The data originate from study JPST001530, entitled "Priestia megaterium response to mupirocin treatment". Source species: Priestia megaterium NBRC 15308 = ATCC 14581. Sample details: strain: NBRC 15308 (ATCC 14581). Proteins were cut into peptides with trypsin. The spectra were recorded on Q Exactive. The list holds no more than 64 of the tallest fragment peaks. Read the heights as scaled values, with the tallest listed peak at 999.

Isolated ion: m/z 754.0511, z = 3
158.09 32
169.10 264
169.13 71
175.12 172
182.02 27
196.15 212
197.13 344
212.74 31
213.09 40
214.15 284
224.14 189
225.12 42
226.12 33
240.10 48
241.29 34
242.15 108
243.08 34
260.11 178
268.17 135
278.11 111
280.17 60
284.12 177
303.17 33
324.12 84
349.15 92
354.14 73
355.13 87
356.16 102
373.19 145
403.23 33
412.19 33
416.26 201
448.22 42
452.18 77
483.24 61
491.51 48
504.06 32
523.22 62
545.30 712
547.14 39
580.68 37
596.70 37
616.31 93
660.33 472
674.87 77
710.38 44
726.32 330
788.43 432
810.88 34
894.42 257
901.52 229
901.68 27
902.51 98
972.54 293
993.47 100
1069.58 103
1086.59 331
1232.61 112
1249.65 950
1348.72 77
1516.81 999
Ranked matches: {"QLMQQDPAVYNAIKDELQR": 0.99}
Modified residues: none; Monoisotopic mass: 2259.1318 Da; Intensity explained: 78%; Protein: Serine hydroxymethyltransferase (glyA, A0A0B6AKH7); Species: Priestia megaterium; Residues whose order the peaks leave open: Q1-L2, Q4-D6, A12-I13, L17-Q18
Peak assignments: y1 175.12, y3 416.26, y4 545.30, y5 660.33, y6 788.43, y8 972.54, y9 1086.59, y10 1249.65, y11 1348.72, y11++ 674.87, y12++ 710.38, y13 1516.81, b2 242.15, b3 373.19, y1-NH3 158.09, b2-H2O 224.14, b2-NH3 225.12, b3-NH3 356.16, b4-H2O 483.24, b6-H2O 726.32, b8-H2O 894.42, b9-H2O 993.47, a2 214.15, int. PA 169.10, int. DP 213.09, int. MQ 260.11, int. PAV 268.17, int. YN 278.11, int. DPA 284.12, int. YNA 349.15, int. AVYN 448.22, int. PAVYNA 616.31